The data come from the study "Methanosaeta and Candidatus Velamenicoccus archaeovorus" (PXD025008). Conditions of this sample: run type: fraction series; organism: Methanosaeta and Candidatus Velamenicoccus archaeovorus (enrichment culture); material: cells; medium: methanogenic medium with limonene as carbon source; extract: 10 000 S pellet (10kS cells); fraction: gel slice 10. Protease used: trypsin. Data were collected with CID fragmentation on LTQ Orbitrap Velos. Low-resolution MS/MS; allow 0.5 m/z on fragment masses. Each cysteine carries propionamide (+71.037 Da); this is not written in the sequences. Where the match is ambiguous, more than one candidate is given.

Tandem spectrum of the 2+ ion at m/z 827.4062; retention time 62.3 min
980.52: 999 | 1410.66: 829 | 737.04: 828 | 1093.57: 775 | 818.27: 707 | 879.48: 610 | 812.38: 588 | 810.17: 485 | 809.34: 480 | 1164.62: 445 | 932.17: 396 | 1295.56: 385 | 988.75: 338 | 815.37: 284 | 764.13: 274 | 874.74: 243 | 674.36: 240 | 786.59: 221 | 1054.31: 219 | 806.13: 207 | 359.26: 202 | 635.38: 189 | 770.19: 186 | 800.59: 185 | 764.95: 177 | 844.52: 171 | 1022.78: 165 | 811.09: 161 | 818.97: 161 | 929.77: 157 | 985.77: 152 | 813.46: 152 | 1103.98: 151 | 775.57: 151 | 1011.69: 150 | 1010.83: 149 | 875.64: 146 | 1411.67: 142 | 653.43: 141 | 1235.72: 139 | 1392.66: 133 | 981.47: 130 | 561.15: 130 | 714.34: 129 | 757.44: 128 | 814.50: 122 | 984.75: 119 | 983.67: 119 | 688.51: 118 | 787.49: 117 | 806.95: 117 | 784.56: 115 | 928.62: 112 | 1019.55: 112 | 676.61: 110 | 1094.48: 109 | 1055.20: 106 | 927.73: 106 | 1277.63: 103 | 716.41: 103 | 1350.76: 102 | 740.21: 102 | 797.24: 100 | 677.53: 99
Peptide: VGFDAALTDEYLDPK (confident, 99%)
PTMs: none | Monoisotopic mass: 1652.7934 Da | Precursor error: +2.7 ppm | Backbone bonds with an ion: 9 of 14 | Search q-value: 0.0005 | Neutral mass: 1652.798 Da | Order not shown by the fragments: V1-F3, D9-E10, Y11-L12, P14-K15
Labelled peaks: {"y3": 359.26, "y5": 635.38, "y7": 879.48, "y8": 980.52, "y9": 1093.57, "y10": 1164.62, "y11": 1235.72, "y12": 1350.76, "b7": 674.36, "b8": 775.57, "b10": 1019.55, "b12": 1295.56, "b13": 1410.66, "b8-H2O": 757.44, "b12-H2O": 1277.63, "b13-H2O": 1392.66, "prec-H2O++": 818.27, "y8 13C": 981.47, "y9 13C": 1094.48, "b13 13C": 1411.67}